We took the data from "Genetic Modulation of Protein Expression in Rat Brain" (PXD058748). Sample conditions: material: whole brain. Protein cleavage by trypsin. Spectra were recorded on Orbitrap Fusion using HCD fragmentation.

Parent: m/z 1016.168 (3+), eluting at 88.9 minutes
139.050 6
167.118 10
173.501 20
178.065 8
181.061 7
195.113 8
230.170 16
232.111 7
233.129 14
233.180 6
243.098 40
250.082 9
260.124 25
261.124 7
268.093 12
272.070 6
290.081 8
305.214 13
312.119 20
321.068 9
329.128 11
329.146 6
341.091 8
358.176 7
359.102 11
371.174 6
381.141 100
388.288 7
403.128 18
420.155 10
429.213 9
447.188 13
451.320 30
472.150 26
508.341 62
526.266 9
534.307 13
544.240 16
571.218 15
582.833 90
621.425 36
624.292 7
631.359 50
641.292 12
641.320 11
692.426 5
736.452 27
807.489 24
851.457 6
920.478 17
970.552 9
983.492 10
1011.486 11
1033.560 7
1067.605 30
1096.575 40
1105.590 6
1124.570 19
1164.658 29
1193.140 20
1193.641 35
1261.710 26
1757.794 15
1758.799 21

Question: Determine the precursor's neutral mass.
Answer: The value is 3045.482 Da, the product of (m/z − 1.00728) and 3.

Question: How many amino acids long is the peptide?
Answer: Number of residues: 23.

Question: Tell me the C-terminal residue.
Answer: Lysine (K)

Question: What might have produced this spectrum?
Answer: [Acetyl]-AEC[Carbamidomethyl]C[Carbamidomethyl]VPVC[Carbamidomethyl]QRPIC[Carbamidomethyl]IPPPYADLGK[TMTpro] (confidence 0.99)

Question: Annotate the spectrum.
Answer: 167.12 (internal PP-CO), 195.11 (internal PP), 233.13 (internal PY-CO), 243.10 (b2), 261.12 (internal PY), 272.07 (internal EC[Carbamidomethyl]-H2O), 290.08 (internal EC[Carbamidomethyl]), 305.21 (tag ion), 321.07 (internal C[Carbamidomethyl]C[Carbamidomethyl]), 358.18 (internal PPY), 371.17 (internal PIC[Carbamidomethyl]), 403.13 (b3), 429.21 (internal PPYA), 447.19 (internal PYAD), 451.32 (y1), 508.34 (y2), 526.27 (internal PPPYA), 534.31 (y7^2), 544.24 (internal PPYAD), 582.83 (y8^2), 621.43 (y3), 631.36 (y9^2), 641.29 (internal PPPYAD), 641.32 (internal PVC[Carbamidomethyl]QR), 736.45 (y4), 807.49 (y5), 970.55 (y6), 1067.61 (y7), 1164.66 (y8), 1193.14 (y18^2), 1193.64 (y18^2 M+1), 1261.71 (y9)

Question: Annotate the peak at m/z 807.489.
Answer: m/z 807.489 is identified as y5, representing the last 5 residues (ADLGK), charge 1+.